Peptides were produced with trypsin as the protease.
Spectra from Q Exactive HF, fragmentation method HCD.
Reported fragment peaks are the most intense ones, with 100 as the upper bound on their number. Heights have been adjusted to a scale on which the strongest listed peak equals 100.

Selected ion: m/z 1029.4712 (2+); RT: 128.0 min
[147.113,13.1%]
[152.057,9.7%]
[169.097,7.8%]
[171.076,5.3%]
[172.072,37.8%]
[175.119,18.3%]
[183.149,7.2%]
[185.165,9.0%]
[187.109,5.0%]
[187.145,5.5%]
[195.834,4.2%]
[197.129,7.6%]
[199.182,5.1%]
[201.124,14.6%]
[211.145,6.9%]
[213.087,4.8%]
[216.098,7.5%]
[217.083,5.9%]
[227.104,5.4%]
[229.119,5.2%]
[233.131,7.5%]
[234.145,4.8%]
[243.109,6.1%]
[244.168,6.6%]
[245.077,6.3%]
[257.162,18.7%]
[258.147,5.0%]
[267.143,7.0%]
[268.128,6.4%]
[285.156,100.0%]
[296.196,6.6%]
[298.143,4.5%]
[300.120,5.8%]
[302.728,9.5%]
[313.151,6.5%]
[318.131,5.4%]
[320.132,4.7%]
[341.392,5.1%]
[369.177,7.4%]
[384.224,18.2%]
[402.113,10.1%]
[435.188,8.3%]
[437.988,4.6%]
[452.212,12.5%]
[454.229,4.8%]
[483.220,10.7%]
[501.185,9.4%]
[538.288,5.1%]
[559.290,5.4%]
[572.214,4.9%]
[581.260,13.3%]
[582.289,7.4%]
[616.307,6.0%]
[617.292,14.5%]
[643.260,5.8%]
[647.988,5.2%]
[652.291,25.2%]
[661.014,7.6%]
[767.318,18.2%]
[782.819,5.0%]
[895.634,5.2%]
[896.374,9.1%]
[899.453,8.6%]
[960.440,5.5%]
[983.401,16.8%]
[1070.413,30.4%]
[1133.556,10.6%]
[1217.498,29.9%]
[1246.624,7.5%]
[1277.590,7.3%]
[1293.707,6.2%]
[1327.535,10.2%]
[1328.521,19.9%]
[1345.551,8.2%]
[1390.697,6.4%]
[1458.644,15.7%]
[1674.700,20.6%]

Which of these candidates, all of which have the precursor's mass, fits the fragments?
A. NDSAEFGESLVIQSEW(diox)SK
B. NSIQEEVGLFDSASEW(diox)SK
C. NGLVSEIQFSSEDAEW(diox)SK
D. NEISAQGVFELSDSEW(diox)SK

NGLVSEIQFSSEDAEW(diox)SK, candidate C. How many b and y ions does each candidate match? 4 for A, 4 for B, 16 for C and 4 for D.

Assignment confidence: 0.90
Peak identities:
m/z 147.113: y1
m/z 169.097: internal-VS-H2O
m/z 172.072: b2
m/z 187.109: internal-VS
m/z 217.083: internal-SE
m/z 234.145: y2
m/z 245.077: internal-ED
m/z 257.162: a3
m/z 267.143: b3-H2O
m/z 268.128: b3-NH3
m/z 285.156: b3
m/z 384.224: b4
m/z 435.188: y3-NH3
m/z 452.212: y3
m/z 454.229: b5-NH3
m/z 581.260: y4
m/z 582.289: b6-H2O
m/z 652.291: y5
m/z 767.318: y6
m/z 896.374: y7
m/z 983.401: y8
m/z 1070.413: y9
m/z 1217.498: y10
m/z 1327.535: y11-H2O
m/z 1328.521: y11-NH3
m/z 1345.551: y11
m/z 1458.644: y12
m/z 1674.700: y14